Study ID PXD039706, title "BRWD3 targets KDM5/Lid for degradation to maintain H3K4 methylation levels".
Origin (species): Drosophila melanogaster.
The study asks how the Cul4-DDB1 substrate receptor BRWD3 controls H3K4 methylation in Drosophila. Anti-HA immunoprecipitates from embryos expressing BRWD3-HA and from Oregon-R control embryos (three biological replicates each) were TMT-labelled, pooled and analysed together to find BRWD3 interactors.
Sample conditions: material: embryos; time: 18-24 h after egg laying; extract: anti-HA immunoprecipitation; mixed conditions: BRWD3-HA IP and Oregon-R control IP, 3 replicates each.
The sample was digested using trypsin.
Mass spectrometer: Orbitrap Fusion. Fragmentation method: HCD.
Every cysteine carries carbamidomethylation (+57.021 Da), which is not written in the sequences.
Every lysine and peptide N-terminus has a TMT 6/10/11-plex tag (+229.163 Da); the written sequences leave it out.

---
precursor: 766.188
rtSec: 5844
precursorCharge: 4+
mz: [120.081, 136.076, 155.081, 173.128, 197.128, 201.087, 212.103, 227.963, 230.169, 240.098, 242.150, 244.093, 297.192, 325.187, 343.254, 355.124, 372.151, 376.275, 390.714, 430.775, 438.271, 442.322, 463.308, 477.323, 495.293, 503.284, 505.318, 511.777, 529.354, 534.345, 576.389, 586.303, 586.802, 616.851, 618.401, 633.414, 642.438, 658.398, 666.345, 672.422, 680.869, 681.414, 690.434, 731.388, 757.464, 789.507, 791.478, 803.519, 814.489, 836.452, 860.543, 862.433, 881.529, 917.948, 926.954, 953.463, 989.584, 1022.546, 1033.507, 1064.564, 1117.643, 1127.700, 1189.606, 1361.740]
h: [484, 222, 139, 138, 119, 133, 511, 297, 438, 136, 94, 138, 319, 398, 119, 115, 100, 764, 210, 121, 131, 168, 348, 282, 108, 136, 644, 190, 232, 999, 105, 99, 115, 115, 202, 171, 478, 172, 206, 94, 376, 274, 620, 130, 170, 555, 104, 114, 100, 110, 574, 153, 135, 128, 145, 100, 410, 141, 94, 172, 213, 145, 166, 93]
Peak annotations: 376.275 = y1 +K, 477.323 = y2 +T, 534.345 = y3 +G, 633.414 = y4 +V, 690.434 = y5 +G, 803.519 = y6 +I, 1127.700 = y10, 343.254 = b1 +I, 442.322 = b2 +V, 529.354 = b3 +S, 642.438 = b4 +L, 789.507 = b5 +F, 860.543 = b6 +A, 989.584 = b7 +E, 1117.643 = b8 +Q, 672.422 = y5-H2O, 155.081 = PG internal, 197.128 = VP internal, 201.087 = AE internal, 212.103 = PGG internal, 242.150 = LQ internal, 244.093 = NE internal, 325.187 = AVPG internal, 372.151 = EQN internal, 438.271 = PGGLI internal, 495.293 = PGGLIG internal, 120.081 = immonium F, 136.076 = immonium Y, 230.169 = whole tag
Plausible peptides:
1) IVSLFAEQNELQYAVPGGLIGVGTK | 99%
Modifications: only the fixed ones
Calculated monoisotopic mass: 3060.7265 Da
Explained intensity: 59%
Bond coverage: 15 of 24
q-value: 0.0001
Precursor neutral mass: 3060.723 Da